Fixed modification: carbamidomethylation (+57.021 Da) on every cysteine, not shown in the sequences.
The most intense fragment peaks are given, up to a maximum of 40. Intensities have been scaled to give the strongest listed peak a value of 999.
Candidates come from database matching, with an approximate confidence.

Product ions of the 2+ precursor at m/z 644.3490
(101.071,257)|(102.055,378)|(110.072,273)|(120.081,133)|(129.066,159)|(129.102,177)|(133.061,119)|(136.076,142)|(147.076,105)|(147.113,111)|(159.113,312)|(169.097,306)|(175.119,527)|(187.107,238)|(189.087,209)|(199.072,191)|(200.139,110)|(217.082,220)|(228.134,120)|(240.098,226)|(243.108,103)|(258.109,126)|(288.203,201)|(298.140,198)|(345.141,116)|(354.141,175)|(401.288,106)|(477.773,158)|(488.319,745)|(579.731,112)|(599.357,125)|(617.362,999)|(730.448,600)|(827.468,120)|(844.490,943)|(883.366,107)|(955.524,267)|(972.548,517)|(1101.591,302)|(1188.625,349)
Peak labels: 175.12: y(1); 288.20: y(2); 401.29: y(3); 488.32: y(4); 617.36: y(5); 730.45: y(6); 844.49: y(7); 972.55: y(8); 1101.59: y(9); 1188.63: y(10); 187.11: b(2); 599.36: y(5)-H2O; 827.47: y(7)-NH3; 955.52: y(8)-NH3; 477.77: y(8)-H2O²⁺; 169.10: b(2)-H2O; 298.14: b(3)-H2O; 159.11: a(2); 189.09: internal SE-CO; 199.07: internal SE-H2O; 200.14: internal NL-CO; 217.08: internal SE; 228.13: internal NL; 240.10: internal EQ-H2O; 243.11: internal QN; 258.11: internal EQ; 345.14: internal SEQ; 101.07: imm Q; 102.06: imm E
Suggested sequence: VSEQNLESLIR
How sure: firm, 99%
Modifications: none
Theoretical neutral mass: 1286.6830 Da
Error: +0.3 ppm
Backbone bonds with an ion: 10 of 10
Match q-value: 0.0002
Protein match: Haloacid dehalogenase-like hydrolase (PF3D7_1033400, Q8IJ74)
Residues: 39-49
Organism: Plasmodium falciparum
Measured neutral mass: 1286.683 Da
Residues whose order the peaks leave open: none

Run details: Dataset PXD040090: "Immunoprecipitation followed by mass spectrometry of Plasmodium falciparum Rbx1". The biological source of the sample is Plasmodium falciparum 3D7. Sample details: genotype: episomal PfRbx1-myc expression; treatment: Myc-Trap immunoprecipitation; extract: anti-Myc immunoprecipitate eluate. Enzyme: trypsin. MS2 spectra: HCD, acquired on Q Exactive HF.